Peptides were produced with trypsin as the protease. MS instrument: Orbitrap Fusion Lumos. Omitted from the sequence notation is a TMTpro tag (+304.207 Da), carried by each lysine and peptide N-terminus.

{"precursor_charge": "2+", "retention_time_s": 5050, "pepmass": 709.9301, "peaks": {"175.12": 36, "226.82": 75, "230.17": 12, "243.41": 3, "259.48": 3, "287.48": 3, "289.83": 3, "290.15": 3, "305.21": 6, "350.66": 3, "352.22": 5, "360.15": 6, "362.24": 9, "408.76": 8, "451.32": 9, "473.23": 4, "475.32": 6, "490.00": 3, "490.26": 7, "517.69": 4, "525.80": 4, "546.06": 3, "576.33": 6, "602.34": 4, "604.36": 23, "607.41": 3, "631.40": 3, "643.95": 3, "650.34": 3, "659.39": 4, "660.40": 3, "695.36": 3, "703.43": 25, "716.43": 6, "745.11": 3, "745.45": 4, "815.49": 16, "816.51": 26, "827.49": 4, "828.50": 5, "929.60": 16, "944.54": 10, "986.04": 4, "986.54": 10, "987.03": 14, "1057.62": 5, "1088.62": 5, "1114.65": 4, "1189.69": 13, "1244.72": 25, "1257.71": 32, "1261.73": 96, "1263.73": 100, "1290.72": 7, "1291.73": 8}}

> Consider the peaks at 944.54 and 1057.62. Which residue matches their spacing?
gap=113.08; residue=leucine or isoleucine (L/I); residue mass=113.08

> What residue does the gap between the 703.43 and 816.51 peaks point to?
The distance between the peaks is 113.08, which fits the residue mass of leucine or isoleucine (L/I), 113.08.

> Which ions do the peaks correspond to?
* 175.12 = y1
* 290.15 = y2
* 490.26 = y4
* 716.43 = y6
* 815.49 = y7
* 944.54 = y8
* 1057.62 = y9
* 362.24 = b1
* 475.32 = b2
* 604.36 = b3
* 703.43 = b4
* 816.51 = b5
* 929.60 = b6
* 360.15 = y3-NH3
* 473.23 = y4-NH3
* 305.21 = cleaved tag

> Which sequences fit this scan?
* GIEVLLLSDR [0.99]

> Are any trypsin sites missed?
No.

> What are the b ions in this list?
b1, b2, b3, b4, b5 and b6.

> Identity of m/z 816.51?
The annotation at m/z 816.51 is b5, which stands for the first 5 residues (GIEVL), charge 1+.